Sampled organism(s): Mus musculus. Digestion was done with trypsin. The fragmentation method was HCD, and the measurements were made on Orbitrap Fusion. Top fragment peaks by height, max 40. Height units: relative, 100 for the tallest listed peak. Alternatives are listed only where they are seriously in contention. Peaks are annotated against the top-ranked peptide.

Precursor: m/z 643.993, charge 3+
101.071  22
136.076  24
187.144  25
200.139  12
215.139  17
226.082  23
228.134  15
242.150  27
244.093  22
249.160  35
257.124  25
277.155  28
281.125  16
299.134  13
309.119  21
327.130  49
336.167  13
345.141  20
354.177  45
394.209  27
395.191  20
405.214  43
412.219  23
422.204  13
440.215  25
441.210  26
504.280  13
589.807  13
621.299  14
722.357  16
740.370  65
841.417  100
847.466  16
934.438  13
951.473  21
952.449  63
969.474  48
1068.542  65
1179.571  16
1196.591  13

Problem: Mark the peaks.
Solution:
y7	841.417
y6	740.370
y9	1068.542
y8-NH3	952.449
b3-H2O	327.130
y8	969.474
y3	354.177
YLQ internal	405.214
IY-CO internal	249.160
IY internal	277.155
LQ internal	242.150
y4	441.210
b4-H2O	440.215
TI-CO internal	187.144
y2	257.124
imm Y	136.076
b2-H2O	226.082
imm Q	101.071
b2	244.093
y8-H2O	951.473
b3	345.141
TI internal	215.139
y6-H2O	722.357
y10-NH3	1179.571
QV internal	228.134
YLQV internal	504.280
y3-H2O	336.167
QV-CO internal	200.139

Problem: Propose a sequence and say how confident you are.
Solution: ENTIYLQVQTGK[GG]SPHT (0.99)

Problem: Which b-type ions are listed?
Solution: b2 and b3.

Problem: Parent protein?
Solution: Solute carrier family 22 member 1 (Slc22a1, O08966), residues 541 to 556.

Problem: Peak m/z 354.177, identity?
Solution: At m/z 354.177: y3, corresponding to the last 3 residues (PHT), charge 1+.